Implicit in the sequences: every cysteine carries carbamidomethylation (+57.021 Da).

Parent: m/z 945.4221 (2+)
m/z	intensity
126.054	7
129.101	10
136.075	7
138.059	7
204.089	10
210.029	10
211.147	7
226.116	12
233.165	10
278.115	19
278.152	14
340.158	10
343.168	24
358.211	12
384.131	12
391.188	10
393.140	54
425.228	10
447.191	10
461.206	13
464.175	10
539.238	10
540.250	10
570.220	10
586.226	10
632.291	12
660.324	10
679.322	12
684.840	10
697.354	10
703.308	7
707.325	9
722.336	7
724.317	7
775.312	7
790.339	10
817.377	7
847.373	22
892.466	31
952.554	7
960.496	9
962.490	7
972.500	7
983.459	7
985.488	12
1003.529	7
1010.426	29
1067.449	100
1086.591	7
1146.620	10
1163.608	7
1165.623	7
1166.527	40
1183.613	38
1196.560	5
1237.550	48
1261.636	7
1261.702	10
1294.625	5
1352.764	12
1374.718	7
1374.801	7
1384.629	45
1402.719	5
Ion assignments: 278.152 -> y2 +MK, 425.228 -> y3 +F, 540.250 -> y4 +D, 703.308 -> y5 +Y, 790.339 -> y6 +S, 847.373 -> y7 +G, 1010.426 -> y8 +Y, 1067.449 -> y9 +G, 1166.527 -> y10 +V, 1237.550 -> y11 +A, 1384.629 -> y12 +F, 278.115 -> b2 +YN, 393.140 -> b3 +D, 724.317 -> b6 +LFA, 129.101 -> y1-H2O, 136.075 -> immonium Y
Sequence: YNDLFAVGYGSYDFMK - 0.99
Formula: C89H120N18O26S
Error: -2.4 ppm
Matched intensity: 47%
Bonds covered: 13 of 15
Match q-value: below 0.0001
Neutral mass: 1888.830 Da
Order taken from the database: Y1-N2, M15-K16

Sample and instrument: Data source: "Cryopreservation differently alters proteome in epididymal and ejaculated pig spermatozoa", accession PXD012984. organism=Sus scrofa domesticus. The study compares the proteome of fresh and frozen-thawed boar spermatozoa taken from the cauda epididymis and from the ejaculate of the same boars, which differ in how well they survive freezing. Four sperm sources (fresh and frozen-thawed, epididymal and ejaculated) were quantified by SWATH with three technical replicates each. Conditions of this sample: material: spermatozoa. The proteins had been digested by trypsin. Mass spectrometer: TripleTOF 5600.